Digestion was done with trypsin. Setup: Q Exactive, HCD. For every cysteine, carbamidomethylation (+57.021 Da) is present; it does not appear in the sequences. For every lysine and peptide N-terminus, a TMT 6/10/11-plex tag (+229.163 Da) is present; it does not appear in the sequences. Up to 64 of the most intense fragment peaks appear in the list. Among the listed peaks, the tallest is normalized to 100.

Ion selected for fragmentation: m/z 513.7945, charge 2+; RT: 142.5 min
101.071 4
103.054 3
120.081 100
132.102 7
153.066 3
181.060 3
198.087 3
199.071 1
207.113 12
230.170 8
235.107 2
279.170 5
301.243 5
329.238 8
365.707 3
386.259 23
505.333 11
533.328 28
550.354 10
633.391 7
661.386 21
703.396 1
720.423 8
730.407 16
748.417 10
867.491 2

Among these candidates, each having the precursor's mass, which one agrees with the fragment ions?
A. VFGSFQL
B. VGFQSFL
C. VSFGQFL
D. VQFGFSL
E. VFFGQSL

VGFQSFL, listed as B.

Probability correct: 0.99
Explained peaks: y1 = 132.102, y2 = 279.170, b1 = 329.238, b2 = 386.259, b3 = 533.328, b4 = 661.386, b5 = 748.417, b5-H2O = 730.407, a1 = 301.243, a3 = 505.333, a4 = 633.391, a5 = 720.423, internal-SF-CO = 207.113, internal-SF = 235.107, Q immonium = 101.071, F immonium = 120.081, whole tag = 230.170